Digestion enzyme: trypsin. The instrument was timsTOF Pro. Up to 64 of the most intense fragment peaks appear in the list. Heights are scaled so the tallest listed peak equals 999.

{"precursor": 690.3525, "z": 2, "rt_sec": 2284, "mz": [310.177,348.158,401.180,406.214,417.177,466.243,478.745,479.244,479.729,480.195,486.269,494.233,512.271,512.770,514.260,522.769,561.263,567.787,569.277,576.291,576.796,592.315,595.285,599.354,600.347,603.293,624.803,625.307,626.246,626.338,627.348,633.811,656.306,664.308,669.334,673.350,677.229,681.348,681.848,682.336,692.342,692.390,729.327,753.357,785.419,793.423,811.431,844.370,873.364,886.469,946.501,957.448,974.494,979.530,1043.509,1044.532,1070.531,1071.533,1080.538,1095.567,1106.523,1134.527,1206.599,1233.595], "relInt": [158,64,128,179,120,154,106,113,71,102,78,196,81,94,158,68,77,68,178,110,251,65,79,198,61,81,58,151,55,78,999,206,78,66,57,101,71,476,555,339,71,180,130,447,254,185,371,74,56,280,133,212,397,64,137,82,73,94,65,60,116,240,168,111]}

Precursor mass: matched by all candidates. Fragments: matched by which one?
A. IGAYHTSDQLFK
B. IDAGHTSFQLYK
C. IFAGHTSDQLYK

IDAGHTSFQLYK, labeled B. Compare the matched b and y ions: 2 for A, 12 for B and 5 for C.

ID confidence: 0.99
Assignments:
| m/z | ion |
|---|---|
| 310.177 | y2 |
| 785.419 | y6 |
| 886.469 | y7 |
| 512.271 | y8^2+ |
| 1080.538 | y9 |
| 576.291 | y10^2+ |
| 633.811 | y11^2+ |
| 494.233 | b5 |
| 595.285 | b6 |
| 957.448 | b9 |
| 1070.531 | b10 |
| 1233.595 | b11 |
| 567.787 | y10-NH3^2+ |
| 624.803 | y11-H2O^2+ |
| 625.307 | y11-NH3^2+ |
| 664.308 | b7-H2O |
| 466.243 | a5 |
| 681.348 | precursor-H2O^2+ |
| 681.848 | precursor-NH3^2+ |
| 512.770 | y8^2+ M+1 |
| 1071.533 | b10 M+1 |